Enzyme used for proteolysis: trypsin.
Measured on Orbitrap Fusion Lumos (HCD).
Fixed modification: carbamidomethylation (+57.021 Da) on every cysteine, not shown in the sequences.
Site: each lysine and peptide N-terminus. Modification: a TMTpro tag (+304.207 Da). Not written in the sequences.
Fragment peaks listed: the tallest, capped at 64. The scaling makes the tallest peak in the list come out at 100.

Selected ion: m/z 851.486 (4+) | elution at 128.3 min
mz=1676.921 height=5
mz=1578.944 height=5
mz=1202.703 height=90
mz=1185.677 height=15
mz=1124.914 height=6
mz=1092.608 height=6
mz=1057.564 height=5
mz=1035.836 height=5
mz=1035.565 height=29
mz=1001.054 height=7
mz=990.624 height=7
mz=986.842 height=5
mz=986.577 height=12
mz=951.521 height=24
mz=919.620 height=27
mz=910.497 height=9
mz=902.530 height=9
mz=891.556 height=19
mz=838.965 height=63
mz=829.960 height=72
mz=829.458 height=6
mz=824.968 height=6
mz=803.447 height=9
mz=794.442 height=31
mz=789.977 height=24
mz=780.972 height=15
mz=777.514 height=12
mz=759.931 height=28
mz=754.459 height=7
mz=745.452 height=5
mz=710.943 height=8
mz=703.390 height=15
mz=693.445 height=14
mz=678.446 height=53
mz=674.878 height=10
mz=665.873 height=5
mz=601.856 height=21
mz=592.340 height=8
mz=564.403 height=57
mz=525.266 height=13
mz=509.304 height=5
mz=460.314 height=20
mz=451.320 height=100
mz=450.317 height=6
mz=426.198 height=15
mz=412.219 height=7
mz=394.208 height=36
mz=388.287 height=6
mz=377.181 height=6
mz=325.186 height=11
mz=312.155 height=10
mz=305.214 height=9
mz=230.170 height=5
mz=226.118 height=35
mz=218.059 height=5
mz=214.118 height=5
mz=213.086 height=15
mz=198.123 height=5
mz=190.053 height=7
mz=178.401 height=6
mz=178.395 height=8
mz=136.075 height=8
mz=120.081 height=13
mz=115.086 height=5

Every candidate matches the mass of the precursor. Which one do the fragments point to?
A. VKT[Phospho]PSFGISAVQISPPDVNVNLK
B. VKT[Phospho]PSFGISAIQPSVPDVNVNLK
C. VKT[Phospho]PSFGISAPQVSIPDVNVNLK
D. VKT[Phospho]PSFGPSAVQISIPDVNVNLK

C.

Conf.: 0.98
Ion assignments: 120.08 imm(F) | 198.12 PQ-CO internal | 213.09 PD internal | 214.12 VN internal | 226.12 PQ internal | 305.21 whole tag | 312.16 PDV internal | 325.19 PQV internal | 412.22 PQVS internal | 426.20 PDVN internal | 451.32 y1 | 460.31 b3-H3PO4^2 | 509.30 b3^2 | 525.27 PDVNV internal | 564.40 y2 | 592.34 b5-H2O^2 | 601.86 y8^2 | 665.87 b6-H2O^2 | 674.88 b6^2 | 678.45 y3 | 703.39 b7^2 | 710.94 b8-H3PO4^2 | 754.46 b9-H3PO4^2 | 759.93 b8^2 | 777.51 y4 | 789.98 b10-H3PO4^2 | 794.44 b9-H2O^2 | 803.45 b9^2 | 829.96 b10-H2O^2 | 838.97 b10^2 | 891.56 y5 | 902.53 b12-H3PO4^2 | 919.62 b3-H3PO4 | 951.52 b12^2 | 990.62 y6 | 1001.05 b13^2 | 1035.57 b14-H2O^2 | 1092.61 b15-NH3^2 | 1185.68 y8-NH3 | 1202.70 y8 | 1578.94 b10-H3PO4 | 1676.92 b10